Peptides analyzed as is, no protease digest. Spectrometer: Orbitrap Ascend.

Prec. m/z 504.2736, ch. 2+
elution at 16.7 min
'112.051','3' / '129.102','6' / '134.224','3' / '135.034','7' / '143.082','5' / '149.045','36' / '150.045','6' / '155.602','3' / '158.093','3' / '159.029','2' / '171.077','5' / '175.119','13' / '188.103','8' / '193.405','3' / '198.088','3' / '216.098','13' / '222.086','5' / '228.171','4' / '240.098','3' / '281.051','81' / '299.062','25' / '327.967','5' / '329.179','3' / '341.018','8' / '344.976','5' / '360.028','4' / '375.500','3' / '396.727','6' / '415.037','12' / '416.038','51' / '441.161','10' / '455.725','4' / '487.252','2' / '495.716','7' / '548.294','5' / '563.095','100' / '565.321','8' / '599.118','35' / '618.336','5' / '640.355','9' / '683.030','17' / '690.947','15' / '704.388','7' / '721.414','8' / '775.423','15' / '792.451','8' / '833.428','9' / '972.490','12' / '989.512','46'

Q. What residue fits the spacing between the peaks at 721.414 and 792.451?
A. With a residue mass of 71.037, alanine (A) matches the gap of 71.037.

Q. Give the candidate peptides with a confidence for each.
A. NTAGVYARR (98%)

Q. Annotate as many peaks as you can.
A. 775.423: y(7)-NH3 | 175.119: y(1) | 216.098: b(2) | 833.428: b(8) | 188.103: a(2) | 721.414: y(6) | 792.451: y(7) | 565.321: y(4) | 704.388: y(6)-NH3 | 396.727: y(7)++ | 548.294: y(4)-NH3 | 198.088: b(2)-H2O | 158.093: y(1)-NH3

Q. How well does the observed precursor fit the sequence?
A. That is an error of +1.8 ppm, since the calculated m/z is 504.2727.

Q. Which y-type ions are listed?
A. y1, y4, y6 and y7.